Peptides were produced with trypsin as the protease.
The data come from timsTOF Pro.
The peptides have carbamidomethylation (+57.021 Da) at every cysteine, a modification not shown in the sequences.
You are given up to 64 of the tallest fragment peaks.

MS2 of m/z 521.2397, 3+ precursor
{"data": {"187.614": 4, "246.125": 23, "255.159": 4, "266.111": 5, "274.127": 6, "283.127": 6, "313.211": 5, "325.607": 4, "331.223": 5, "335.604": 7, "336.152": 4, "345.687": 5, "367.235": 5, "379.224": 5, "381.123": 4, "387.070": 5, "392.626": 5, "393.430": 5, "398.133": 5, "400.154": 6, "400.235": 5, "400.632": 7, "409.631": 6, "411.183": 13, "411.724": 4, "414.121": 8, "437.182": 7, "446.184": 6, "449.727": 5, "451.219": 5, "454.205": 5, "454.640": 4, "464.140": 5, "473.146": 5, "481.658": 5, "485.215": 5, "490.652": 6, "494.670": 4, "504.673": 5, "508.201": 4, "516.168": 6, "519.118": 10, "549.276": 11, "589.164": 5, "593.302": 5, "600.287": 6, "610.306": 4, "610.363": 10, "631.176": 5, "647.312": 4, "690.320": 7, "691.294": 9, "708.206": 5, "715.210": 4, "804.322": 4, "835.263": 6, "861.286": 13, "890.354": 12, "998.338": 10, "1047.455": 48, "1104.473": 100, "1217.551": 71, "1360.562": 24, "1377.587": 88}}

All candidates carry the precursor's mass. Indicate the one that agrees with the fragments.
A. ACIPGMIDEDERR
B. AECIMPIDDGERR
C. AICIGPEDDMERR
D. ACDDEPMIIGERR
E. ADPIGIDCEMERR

It is C, AICIGPEDDMERR. For the b and y ions, the match counts are 2 for A, 1 for B, 6 for C, 1 for D and 1 for E.

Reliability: 99%
Fragment matches: 313.21 y2-H2O, 331.22 y2, 411.18 y6(2+), 804.32 y6-NH3, 1047.46 y8, 1104.47 y9, 1217.55 y10, 1360.56 y11-NH3, 1377.59 y11